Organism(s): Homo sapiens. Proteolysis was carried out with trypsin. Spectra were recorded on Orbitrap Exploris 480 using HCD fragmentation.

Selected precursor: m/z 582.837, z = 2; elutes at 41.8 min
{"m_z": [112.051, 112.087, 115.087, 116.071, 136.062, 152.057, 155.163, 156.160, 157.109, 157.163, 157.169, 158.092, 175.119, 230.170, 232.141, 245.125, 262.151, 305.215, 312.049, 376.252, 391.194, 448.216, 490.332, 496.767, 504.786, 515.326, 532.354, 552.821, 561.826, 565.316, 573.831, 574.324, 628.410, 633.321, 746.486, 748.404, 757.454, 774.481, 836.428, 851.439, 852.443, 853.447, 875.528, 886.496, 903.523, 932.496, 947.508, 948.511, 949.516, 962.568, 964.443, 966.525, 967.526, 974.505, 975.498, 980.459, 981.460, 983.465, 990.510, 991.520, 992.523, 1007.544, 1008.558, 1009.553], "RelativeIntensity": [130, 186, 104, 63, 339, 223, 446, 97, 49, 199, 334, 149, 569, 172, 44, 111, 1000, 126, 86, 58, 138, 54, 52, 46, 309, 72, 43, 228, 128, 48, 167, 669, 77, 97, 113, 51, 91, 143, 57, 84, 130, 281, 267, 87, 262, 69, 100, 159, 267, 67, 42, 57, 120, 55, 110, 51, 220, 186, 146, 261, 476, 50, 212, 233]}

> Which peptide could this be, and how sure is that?
1. (+304.21)-ARLEESR	0.98

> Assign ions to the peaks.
{"262.151": "y2", "574.324": "precursor-NH3(2+)", "175.119": "y1", "875.528": "a5", "903.523": "b5", "112.087": "immonium R-NH3", "573.831": "precursor-H2O(2+)", "158.092": "y1-NH3", "774.481": "b4", "391.194": "y3", "305.215": "intact tag", "746.486": "a4", "245.125": "y2-NH3", "633.321": "y5", "757.454": "b4-NH3", "886.496": "b5-NH3", "628.410": "b3-NH3", "515.326": "b2-NH3", "376.252": "b1", "157.109": "y1-H2O", "532.354": "b2"}

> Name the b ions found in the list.
b1, b2, b4 and b5.

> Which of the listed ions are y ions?
y1, y2, y3 and y5.

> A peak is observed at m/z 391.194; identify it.
m/z 391.194 corresponds to y3, i.e. the last 3 residues (ESR), charge 1+.